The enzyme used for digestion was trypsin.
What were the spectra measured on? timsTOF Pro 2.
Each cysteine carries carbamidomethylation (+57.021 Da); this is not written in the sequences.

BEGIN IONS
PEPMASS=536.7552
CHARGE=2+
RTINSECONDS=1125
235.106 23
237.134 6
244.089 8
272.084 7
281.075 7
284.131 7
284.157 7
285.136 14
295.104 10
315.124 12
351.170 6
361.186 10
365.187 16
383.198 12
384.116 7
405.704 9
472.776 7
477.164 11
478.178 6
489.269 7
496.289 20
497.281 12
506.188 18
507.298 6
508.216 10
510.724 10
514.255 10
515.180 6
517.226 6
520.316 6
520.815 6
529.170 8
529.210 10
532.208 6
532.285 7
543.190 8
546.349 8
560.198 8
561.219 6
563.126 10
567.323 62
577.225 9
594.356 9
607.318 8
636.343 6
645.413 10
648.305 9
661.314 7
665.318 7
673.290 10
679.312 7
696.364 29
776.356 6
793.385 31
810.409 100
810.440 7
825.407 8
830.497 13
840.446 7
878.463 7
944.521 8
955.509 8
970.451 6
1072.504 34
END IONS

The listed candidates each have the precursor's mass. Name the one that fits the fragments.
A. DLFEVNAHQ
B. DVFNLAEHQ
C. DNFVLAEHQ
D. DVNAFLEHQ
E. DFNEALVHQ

DFNEALVHQ, labeled E. For the b and y ions, the match counts are 1 for A, 1 for B, 2 for C, 1 for D and 9 for E.

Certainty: 0.99
Ion assignments:
* 810.409 = y7
* 567.323 = y5
* 1072.504 = p
* 793.385 = y7-NH3
* 696.364 = y6
* 235.106 = a2
* 496.289 = y4
* 506.188 = b4
* 383.198 = y3
* 673.290 = b6-NH3
* 405.704 = y7^2+
* 577.225 = b5
* 560.198 = b5-NH3
* 284.131 = y2
* 237.134 = internal VH